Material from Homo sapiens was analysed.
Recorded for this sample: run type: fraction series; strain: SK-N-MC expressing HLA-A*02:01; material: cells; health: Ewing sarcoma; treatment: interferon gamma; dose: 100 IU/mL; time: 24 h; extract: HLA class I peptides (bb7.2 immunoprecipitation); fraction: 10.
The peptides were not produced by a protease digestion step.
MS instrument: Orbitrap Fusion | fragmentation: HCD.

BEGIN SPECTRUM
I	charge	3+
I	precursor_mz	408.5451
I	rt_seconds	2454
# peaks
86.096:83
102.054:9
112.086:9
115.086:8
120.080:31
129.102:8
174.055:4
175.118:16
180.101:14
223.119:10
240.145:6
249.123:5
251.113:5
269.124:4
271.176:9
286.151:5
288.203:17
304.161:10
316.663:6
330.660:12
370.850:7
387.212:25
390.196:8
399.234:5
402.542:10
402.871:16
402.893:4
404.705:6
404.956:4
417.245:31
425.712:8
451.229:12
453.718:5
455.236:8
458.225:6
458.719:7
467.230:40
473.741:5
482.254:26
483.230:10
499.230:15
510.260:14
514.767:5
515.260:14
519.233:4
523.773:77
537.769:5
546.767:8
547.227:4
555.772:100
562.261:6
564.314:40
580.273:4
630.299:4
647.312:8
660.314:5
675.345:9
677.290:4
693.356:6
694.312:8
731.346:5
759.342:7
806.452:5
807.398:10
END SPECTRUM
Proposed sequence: IM[+15.9949]RNEFERL [99%]
Mods: oxidation on M2; Formula: C52H86N16O16S; Calculated mass: 1222.6128 Da; Precursor error: +0.5 ppm; Backbone bonds with an ion: 8 of 8; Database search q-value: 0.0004; Species: Homo sapiens
Matched peaks: imm. L/I (86.096); imm. E (102.054); imm. R-NH3 (112.086); imm. F (120.080); y2-NH3 (271.176); internal-ER (286.151); y2 (288.203); b5++ (330.660); y8+++ (370.850); precursor-CH4SO+++ (387.212); y3-H2O (399.234); precursor-H2O+++ (402.542); precursor-NH3+++ (402.871); y3 (417.245); y7-NH3++ (473.741); y7++ (482.254); y8-CH4SO++ (523.773); b8++ (546.767); internal-M[+15.9949]RNE (547.227); y8++ (555.772); internal-EFER (562.261); y4 (564.314); b5 (660.314); y5-H2O (675.345); y5 (693.356); y6 (807.398)